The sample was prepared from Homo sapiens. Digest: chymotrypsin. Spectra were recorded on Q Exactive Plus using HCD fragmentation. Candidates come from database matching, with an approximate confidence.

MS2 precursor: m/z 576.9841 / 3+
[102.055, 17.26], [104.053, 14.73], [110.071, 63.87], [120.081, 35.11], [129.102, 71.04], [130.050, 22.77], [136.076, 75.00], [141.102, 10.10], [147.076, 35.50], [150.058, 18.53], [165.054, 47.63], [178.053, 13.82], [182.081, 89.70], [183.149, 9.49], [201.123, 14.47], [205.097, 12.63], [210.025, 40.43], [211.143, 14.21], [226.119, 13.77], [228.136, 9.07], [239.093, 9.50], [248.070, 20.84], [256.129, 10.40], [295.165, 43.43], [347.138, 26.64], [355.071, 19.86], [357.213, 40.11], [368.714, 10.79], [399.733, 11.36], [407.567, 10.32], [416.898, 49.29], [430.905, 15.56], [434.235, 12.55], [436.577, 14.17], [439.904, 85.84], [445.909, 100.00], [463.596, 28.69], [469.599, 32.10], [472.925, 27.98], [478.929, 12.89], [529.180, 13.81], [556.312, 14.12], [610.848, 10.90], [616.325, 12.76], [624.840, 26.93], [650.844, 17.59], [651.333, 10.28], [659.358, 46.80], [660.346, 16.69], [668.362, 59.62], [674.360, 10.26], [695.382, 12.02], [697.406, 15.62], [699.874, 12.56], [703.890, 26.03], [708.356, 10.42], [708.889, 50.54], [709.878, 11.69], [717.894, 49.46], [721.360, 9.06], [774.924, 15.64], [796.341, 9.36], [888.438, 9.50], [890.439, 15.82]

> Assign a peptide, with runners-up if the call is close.
QRLGNKTEIAHSVLY (prob. 0.99)

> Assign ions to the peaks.
102.055 immonium E, 110.071 immonium H, 136.076 immonium Y, 182.081 y1, 228.136 b4(2+), 295.165 y2, 399.733 b7(2+), 556.312 b10(2+), 616.325 b11-NH3(2+), 624.840 b11(2+), 659.358 b12-H2O(2+), 668.362 b12(2+), 697.406 b6, 708.889 b13-H2O(2+), 717.894 b13(2+)